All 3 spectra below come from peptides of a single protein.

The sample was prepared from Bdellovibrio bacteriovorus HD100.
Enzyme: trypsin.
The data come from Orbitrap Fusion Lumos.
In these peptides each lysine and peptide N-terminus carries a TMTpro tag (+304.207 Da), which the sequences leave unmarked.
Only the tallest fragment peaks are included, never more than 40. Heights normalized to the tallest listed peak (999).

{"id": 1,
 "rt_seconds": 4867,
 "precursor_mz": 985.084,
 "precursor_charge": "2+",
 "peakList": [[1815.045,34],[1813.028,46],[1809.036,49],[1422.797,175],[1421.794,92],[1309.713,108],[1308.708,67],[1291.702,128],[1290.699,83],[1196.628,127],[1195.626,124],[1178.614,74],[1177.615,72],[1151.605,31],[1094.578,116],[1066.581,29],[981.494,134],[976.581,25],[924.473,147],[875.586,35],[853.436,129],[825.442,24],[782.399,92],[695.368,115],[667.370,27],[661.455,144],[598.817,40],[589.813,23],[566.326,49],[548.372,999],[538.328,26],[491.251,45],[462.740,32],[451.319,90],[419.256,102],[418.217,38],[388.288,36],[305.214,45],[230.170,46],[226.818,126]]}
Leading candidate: NFESAAGLTIIPK
Confidence in the match: 0.99
Fragment assignments: 305.21 cleaved tag, 419.26 b1, 451.32 y1, 538.33 a2, 548.37 y2, 566.33 b2, 661.46 y3, 667.37 a3, 695.37 b3, 782.40 b4, 825.44 a5, 853.44 b5, 875.59 y5, 924.47 b6, 981.49 b7, 1066.58 a8, 1094.58 b8, 1177.62 b9-H2O, 1178.61 b9-H2O M+1, 1195.63 b9, 1196.63 b9 M+1, 1290.70 b10-H2O, 1291.70 b10-H2O M+1, 1308.71 b10, 1421.79 b11

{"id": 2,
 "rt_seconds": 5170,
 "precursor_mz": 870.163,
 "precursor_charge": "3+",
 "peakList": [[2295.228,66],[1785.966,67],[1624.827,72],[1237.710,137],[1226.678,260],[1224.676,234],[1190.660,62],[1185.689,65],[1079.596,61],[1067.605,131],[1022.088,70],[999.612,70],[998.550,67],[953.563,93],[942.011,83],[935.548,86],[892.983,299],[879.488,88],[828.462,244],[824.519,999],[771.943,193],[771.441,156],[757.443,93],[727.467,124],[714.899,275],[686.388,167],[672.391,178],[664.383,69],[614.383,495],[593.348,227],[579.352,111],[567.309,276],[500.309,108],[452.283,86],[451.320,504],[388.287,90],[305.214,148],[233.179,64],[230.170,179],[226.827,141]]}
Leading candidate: FDKWWGLNEPLYK
Confidence in the match: 0.99
Fragment assignments: 305.21 cleaved tag, 451.32 y1, 452.28 b1, 500.31 b3++, 567.31 b2, 593.35 b4++, 614.38 y2, 686.39 b5++, 714.90 b6++, 727.47 y3, 771.44 b7++, 771.94 b7++ M+1, 824.52 y4, 828.46 b8++, 892.98 b9++, 935.55 y5-H2O, 953.56 y5, 999.61 b3, 1067.61 y6, 1185.69 b4, 1237.71 y8

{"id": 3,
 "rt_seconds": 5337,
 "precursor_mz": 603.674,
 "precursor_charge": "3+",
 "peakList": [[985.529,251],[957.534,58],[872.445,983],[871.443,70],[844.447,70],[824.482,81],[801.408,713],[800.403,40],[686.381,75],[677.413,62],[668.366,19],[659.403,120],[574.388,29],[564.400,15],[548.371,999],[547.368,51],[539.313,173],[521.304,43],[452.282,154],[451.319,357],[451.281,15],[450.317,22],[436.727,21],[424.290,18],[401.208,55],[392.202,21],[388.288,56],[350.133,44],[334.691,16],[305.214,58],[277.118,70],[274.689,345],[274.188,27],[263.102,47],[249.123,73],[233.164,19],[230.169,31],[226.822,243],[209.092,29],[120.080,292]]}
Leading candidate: FSFDAIFEPK
Confidence in the match: 0.99
Fragment assignments: 120.08 imm. F, 249.12 internal-FE-CO, 263.10 internal-FD, 274.69 y2++, 277.12 internal-FE, 305.21 cleaved tag, 350.13 internal-SFD, 424.29 a1, 451.32 y1, 452.28 b1, 521.30 b2-H2O, 539.31 b2, 548.37 y2, 659.40 y3-H2O, 668.37 b3-H2O, 677.41 y3, 686.38 b3, 801.41 b4, 824.48 y4, 844.45 a5, 872.45 b5, 957.53 a6, 985.53 b6

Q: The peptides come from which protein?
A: ABC-type Dipeptide transport protein, periplasmic (dppA, Q6MQU9).

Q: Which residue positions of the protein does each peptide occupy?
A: FSFDAIFEPK (116-125), NFESAAGLTIIPK (160-172), FDKWWGLNEPLYK (210-222).

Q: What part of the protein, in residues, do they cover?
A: The peptides include 36 of the 540 residues of the protein (7%).